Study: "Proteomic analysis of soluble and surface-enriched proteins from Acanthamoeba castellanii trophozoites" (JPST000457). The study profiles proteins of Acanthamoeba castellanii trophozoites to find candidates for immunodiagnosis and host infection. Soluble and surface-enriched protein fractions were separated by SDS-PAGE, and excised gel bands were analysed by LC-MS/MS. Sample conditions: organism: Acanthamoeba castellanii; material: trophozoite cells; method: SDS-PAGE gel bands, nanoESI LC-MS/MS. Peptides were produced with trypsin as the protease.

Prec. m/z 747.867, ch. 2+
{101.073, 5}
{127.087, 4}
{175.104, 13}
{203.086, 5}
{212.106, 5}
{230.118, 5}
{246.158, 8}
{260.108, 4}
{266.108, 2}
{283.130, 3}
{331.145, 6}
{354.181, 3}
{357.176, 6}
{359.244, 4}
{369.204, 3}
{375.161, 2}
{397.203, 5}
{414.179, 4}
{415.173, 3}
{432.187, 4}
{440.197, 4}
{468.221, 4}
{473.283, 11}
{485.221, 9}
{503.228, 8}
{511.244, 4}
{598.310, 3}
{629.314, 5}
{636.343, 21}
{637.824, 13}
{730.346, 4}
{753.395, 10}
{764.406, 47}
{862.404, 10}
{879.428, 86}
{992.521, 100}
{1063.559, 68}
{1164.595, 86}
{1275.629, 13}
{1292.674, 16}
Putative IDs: no peptide assigned
Measured neutral mass: 1493.719 Da